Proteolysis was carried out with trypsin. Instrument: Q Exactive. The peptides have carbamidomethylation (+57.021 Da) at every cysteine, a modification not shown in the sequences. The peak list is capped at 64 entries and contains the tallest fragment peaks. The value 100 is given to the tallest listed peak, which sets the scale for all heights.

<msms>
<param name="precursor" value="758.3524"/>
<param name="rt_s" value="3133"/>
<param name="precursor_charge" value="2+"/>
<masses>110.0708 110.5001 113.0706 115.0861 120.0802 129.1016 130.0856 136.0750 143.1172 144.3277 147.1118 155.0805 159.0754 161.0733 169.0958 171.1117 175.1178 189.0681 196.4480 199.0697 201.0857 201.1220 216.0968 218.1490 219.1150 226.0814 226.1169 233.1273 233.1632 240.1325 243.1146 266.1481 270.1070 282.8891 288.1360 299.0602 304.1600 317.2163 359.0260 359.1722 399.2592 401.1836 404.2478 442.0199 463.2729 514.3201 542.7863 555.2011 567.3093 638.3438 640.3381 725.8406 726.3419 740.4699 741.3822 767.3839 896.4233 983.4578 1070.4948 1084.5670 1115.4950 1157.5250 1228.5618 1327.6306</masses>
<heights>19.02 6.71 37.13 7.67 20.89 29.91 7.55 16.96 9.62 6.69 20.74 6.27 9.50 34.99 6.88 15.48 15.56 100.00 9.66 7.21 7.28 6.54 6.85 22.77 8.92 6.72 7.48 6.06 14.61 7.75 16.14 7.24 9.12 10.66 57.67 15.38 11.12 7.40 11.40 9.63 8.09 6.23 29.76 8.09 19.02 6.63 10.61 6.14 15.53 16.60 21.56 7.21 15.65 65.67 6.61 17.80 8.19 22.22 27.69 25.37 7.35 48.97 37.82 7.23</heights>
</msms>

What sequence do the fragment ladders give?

Since the precursor at m/z 758.3524 has charge 2+, its neutral mass is 1514.690 Da.

Reading from the C-terminal end, the y series starts at water plus a proton (19.018):
y1 147.1118: +128.0940 = K
y2 218.1490: +71.0372 = A
y3 317.2163: +99.0673 = V
y4 404.2478: +87.0315 = S
y5 567.3093: +163.0615 = Y
y6 638.3438: +71.0345 = A
y7 767.3839: +129.0401 = E
y8 896.4233: +129.0394 = E
y9 983.4578: +87.0345 = S
y10 1070.4948: +87.0370 = S
y11 1157.5250: +87.0302 = S
y12 1228.5618: +71.0368 = A
y13 1327.6306: +99.0688 = V
Remaining mass between the last y ion and MH+: 188.07 = perhaps G + M, or S + T (order unknown)

Series: b; read from: N-terminus; start: a proton (1.007):
b2 189.0681: +188.0608 = perhaps G + M, or S + T (order unknown)
b3 288.1360: +99.0679 = V
b4 359.1722: +71.0362 = A

Putting the steps together: (188.0608 Da)VASSSEEAYSVAK. This is not a full sequence.

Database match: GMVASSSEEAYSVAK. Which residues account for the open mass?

188.0608 = GM (calculated 188.062)
The whole peptide comes to 1514.692 Da, against 1514.690 measured.

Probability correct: 99%
Fragment annotation:
147.1118 → y1
218.1490 → y2
317.2163 → y3
404.2478 → y4
567.3093 → y5
638.3438 → y6
767.3839 → y7
896.4233 → y8
983.4578 → y9
1070.4948 → y10
1157.5250 → y11
1228.5618 → y12
1327.6306 → y13
189.0681 → b2
288.1360 → b3
359.1722 → b4
129.1016 → y1-H2O
130.0856 → y1-NH3
201.1220 → y2-NH3
161.0733 → a2
143.1172 → internal VA-CO
159.0754 → internal AS
171.1117 → internal VA
201.0857 → internal EA
136.0750 → imm(Y)